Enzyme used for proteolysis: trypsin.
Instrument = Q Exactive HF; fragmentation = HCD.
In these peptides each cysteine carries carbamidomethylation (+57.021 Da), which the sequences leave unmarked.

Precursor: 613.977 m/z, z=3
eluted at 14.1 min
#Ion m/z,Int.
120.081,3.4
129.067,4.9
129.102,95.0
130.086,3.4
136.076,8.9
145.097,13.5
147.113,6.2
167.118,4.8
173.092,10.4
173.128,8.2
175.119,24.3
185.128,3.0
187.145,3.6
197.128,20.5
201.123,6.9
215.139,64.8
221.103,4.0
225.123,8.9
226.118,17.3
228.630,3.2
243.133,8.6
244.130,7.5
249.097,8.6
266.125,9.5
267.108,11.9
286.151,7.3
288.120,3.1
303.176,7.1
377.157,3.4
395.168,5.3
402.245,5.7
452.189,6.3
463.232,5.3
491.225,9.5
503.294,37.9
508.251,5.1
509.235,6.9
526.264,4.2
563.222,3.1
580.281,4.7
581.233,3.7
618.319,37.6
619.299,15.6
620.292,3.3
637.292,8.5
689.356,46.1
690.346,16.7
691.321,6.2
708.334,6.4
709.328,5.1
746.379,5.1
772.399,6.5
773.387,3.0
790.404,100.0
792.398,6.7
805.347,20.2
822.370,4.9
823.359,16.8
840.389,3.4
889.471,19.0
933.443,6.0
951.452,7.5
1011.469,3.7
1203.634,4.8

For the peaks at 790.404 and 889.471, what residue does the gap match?
Spacing 99.067 -> valine (V), residue mass 99.068.

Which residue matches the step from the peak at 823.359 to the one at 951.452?
The separation is 128.093, consistent with lysine (K) at residue mass 128.095.

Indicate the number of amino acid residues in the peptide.
A total of 16 residues.

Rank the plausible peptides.
- EIEHQADKVTADTVQR, very strong, 99%

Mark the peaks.
- 175.12: y1
- 303.18: y2
- 402.25: y3
- 503.29: y4
- 618.32: y5
- 689.36: y6
- 790.40: y7
- 889.47: y8
- 1203.63: y11
- 243.13: b2
- 509.24: b4
- 637.29: b5
- 708.33: b6
- 823.36: b7
- 951.45: b8
- 286.15: y2-NH3
- 772.40: y7-H2O
- 773.39: y7-NH3
- 225.12: b2-H2O
- 491.23: b4-H2O
- 805.35: b7-H2O
- 933.44: b8-H2O
- 215.14: a2
- 145.10: internal TA-CO
- 173.09: internal TA
- 173.13: internal VT-CO
- 201.12: internal VT
- 244.13: internal DK
- 249.10: internal EH-H2O
- 266.13: internal HQ
- 267.11: internal EH
- 288.12: internal TAD
- 377.16: internal EHQ-H2O
- 395.17: internal EHQ
- 452.19: internal HQAD
- 508.25: internal IEHQ